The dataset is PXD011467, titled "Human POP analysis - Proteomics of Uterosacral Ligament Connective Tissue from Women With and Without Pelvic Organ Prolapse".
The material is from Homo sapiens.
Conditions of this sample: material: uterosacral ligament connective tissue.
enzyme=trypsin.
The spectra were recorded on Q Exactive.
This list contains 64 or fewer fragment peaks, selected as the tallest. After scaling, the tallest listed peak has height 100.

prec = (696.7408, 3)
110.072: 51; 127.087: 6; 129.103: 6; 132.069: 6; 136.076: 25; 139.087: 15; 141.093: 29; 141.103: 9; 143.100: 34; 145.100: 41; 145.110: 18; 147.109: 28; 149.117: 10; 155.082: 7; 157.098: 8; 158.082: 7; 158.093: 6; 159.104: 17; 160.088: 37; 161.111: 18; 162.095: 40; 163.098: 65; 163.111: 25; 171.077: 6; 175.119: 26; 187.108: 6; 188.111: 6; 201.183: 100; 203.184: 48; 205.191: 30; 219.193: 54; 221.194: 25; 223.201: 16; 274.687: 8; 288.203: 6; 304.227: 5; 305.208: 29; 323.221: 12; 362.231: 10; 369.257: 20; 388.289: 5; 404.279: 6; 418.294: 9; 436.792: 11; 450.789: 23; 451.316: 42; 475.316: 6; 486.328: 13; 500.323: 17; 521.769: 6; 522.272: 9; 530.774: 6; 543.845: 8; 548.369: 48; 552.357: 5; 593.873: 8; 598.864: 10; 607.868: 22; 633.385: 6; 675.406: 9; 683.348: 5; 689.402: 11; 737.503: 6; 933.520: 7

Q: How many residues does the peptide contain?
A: Number of residues: 9.

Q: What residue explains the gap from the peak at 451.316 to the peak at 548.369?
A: Delta = 97.053; match: proline (P) (residue mass 97.053).

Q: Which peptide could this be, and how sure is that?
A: [iTRAQ8plex]-K[iTRAQ8plex]YVSQYYPK[iTRAQ8plex], confident, 99%

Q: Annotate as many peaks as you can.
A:
136.076 → Y immonium
274.687 → y2++
305.208 → cleaved tag
369.257 → b1++
450.789 → b2++
451.316 → y1
500.323 → b3++
543.845 → b4++
548.369 → y2
598.864 → b5-H2O++
607.868 → b5++
689.402 → b6++
737.503 → b1

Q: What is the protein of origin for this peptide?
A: Heterochromatin protein 1-binding protein 3 (HP1BP3, Q5SSJ5), residues 283 to 291.

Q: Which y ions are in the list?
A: y1 and y2.

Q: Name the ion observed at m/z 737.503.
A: That's b1 at m/z 737.503, in other words the first residue (K), charge 1+.

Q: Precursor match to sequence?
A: The deviation from the calculated m/z of 696.7467 is -8.5 ppm.